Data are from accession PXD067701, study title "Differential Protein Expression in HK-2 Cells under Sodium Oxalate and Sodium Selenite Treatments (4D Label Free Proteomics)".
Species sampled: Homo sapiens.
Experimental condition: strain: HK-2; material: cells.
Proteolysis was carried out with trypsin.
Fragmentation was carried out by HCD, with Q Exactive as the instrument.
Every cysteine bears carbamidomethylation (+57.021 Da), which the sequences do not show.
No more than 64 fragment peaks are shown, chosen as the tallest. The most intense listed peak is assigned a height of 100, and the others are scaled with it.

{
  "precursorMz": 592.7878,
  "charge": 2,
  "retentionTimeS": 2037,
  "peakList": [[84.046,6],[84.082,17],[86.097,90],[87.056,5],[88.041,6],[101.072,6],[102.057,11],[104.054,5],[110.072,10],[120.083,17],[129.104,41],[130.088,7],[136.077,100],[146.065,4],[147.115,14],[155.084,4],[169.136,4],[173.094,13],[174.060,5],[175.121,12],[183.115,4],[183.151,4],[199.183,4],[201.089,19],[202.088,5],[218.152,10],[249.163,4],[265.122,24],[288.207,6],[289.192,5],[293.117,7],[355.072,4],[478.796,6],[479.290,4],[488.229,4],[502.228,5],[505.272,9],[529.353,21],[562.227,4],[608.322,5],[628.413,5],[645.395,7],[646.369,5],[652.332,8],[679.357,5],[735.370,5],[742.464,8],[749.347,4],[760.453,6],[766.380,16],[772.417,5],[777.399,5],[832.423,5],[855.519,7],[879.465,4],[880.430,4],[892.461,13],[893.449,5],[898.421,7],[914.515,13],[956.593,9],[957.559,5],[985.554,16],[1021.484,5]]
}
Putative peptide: YEDSMDLIAK
Confidence in the match: 60%
Measured neutral mass: 1183.561 Da
Annotation:
  136.077 immonium Y
  86.097 immonium L/I
  129.104 y1-H2O
  265.122 a2
  84.082 immonium K-NH3
  147.115 y1
  892.461 y8
  102.057 immonium E
  218.152 y2
  293.117 b2
  130.088 y1-NH3
  88.041 immonium D
  84.046 immonium E-H2O
  104.054 immonium M